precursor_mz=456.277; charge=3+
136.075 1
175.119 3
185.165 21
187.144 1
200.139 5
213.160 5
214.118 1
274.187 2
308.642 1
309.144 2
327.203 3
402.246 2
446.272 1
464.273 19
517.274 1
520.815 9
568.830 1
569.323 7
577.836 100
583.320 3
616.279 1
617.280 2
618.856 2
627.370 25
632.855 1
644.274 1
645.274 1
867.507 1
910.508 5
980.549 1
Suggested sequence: LVNLPVRETIGR
ID confidence: 99%
Other contenders: -
Mods: none
Chemical formula: C60H107N19O17
Monoisotopic mass: 1365.8092 Da
Intensity explained: 89%
Assigned peaks: y10 2+ = 577.836 | y11 2+ = 627.370 | a2 = 185.165 | y8 2+ = 464.273 | y9 2+ = 520.815 | y10-NH3 2+ = 569.323 | y8-NH3 = 910.508 | b2 = 213.160 | b3 = 327.203 | internal PVRET = 583.320 | y1 = 175.119 | y11-NH3 2+ = 618.856 | internal VN = 214.118 | y10-H2O 2+ = 568.830 | y4 = 446.272

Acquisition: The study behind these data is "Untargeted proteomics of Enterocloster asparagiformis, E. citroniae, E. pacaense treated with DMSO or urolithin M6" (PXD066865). Recorded for this sample: material: cell lysate; treatment: vehicle (DMSO); time: 4 h. Proteolysis: trypsin. The mass spectrometer used for acquisition was Orbitrap Fusion.